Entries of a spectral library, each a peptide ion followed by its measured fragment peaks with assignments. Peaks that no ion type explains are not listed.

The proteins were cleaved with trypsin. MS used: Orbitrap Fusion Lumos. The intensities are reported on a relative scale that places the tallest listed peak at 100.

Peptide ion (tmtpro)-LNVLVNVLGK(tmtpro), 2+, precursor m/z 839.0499
305.215 60 intact tag
418.299 78 b1
451.321 66 y1
508.339 83 y2
532.342 85 b2
603.415 35 a3
621.428 75 y3
631.413 100 b3
720.494 28 y4
744.496 92 b4
830.535 46 precursor-NH3++
834.541 89 y5
843.562 87 b5
933.608 45 y6
957.607 58 b6
1046.690 37 y7
1056.668 43 b7
1169.762 34 b8
1259.796 30 y9
Reliability: 99%

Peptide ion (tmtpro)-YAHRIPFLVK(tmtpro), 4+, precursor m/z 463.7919
120.081 6 imm(F)
217.133 2 internal PF-CO
245.129 2 internal PF
275.698 2 y2++
278.162 7 b4+++
305.214 16 intact tag
315.857 12 b5+++
348.209 6 b6+++
397.232 5 b7+++
408.226 8 b4-NH3++
416.740 36 b4++
451.319 95 y1
459.286 9 precursor-H2O++++
468.277 8 b1
473.282 33 b5++
521.808 17 b6++
550.388 34 y2
595.343 100 b7++
651.884 27 b8++
663.469 4 y3
1189.677 2 b7
Reliability: 99%

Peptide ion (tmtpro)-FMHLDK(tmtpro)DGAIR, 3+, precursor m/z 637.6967
175.118 22 y1
271.175 2 y2-NH3
288.203 2 y2
305.213 6 intact tag
359.239 2 y3
360.694 6 b3++
366.176 2 internal HLD
399.233 4 y4-NH3
416.260 100 y4
424.287 4 a1
452.282 17 b1
474.749 4 b5++
482.298 20 y6++
531.289 5 y5
539.813 3 y7++
555.329 3 a2
583.322 15 b2
596.351 4 y8++
631.692 3 precursor-H2O+++
632.023 5 precursor-NH3+++
664.879 8 y9++
692.389 5 a3
720.380 11 b3
730.401 10 y10++
748.414 17 b7++
948.490 12 b5
963.585 9 y6
1061.592 2 y7-NH3
1078.610 8 y7
1174.674 3 y8-NH3
1191.707 7 y8
1328.755 6 y9
1459.797 4 y10
Reliability: 99%

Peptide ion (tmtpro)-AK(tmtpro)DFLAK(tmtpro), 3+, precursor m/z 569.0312
305.214 42 intact tag
348.257 12 a1
376.251 26 b1
451.320 96 y1
462.294 100 b3++
522.358 66 y2
535.828 42 b4++
592.368 37 b5++
627.889 22 b6++
635.440 30 y3
665.424 20 y6++
782.510 67 y4
879.523 12 y5-H2O
897.535 29 y5
923.582 19 b3
1070.652 10 b4
1183.731 14 b5
1254.777 10 b6
Reliability: 99%

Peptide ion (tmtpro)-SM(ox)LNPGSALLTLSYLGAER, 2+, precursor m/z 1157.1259
175.119 13 y1
305.215 9 intact tag
364.253 5 a1
392.245 27 b1
432.219 11 y4
475.283 9 b2-CH4SO
539.282 11 b2
588.367 14 b3-CH4SO
624.372 6 a3
652.366 14 b3
702.408 55 b4-CH4SO
708.367 11 y6
738.409 5 a4
766.406 32 b4
795.397 13 y7
908.477 10 y8
943.518 6 b7-CH4SO
1009.528 16 y9
1078.551 8 b8
1122.614 12 y10
1125.120 53 precursor-CH4SO++
1306.734 9 y12
1307.730 11 y12 isotope
1547.833 57 y15
1548.833 100 y15 isotope
1661.884 15 y16
1662.887 22 y16 isotope
Reliability: 99%